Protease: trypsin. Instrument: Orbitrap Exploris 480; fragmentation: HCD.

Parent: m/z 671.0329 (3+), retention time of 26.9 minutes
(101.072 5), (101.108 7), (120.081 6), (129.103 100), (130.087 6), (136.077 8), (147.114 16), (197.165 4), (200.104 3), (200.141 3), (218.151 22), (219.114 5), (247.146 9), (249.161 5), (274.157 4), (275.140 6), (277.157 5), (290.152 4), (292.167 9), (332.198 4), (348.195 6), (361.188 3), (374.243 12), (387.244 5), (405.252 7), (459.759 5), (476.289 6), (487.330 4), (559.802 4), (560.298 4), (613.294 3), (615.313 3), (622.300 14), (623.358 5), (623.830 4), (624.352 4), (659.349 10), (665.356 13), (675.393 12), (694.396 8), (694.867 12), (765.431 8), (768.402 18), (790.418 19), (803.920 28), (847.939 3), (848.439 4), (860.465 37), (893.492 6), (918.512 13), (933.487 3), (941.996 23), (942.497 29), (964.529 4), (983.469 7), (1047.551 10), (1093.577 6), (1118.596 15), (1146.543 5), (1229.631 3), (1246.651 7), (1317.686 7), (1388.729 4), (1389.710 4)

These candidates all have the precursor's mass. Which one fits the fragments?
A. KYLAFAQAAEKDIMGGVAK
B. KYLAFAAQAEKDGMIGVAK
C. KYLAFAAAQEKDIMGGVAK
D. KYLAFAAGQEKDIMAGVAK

Answer: B, KYLAFAAQAEKDGMIGVAK. Match counts for b and y ions: 27 for A, 31 for B, 27 for C and 20 for D.

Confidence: secure, 99%
Labelled peaks:
101.072  Q immonium
101.108  a1
120.081  F immonium
129.103  y1-H2O
130.087  y1-NH3
136.077  Y immonium
147.114  y1
200.104  int(AQ)
200.141  y2-H2O
218.151  y2
219.114  int(AF)
249.161  int(YL-CO)
274.157  b2-H2O
275.140  b2-NH3
277.157  int(YL)
290.152  int(AFA)
292.167  b2
332.198  int(LAF)
348.195  int(YLA)
361.188  int(AFAA)
374.243  y4
387.244  b3-H2O
405.252  b3
459.759  y9^2+
476.289  b4
487.330  y5
559.802  y11^2+
615.313  y12-NH3^2+
623.358  b5
623.830  y12^2+
659.349  y13^2+
665.356  p-NH3^3+
675.393  y7
694.396  b6
694.867  y14^2+
765.431  b7
768.402  y15^2+
790.418  y8
803.920  y16^2+
847.939  b16^2+
848.439  b16^2+ isotope
860.465  y17^2+
893.492  b8
918.512  y9
933.487  y18-NH3^2+
941.996  y18^2+
942.497  y18^2+ isotope
964.529  b9
1047.551  y10
1093.577  b10
1118.596  y11
1229.631  y12-NH3
1246.651  y12
1317.686  y13
1388.729  y14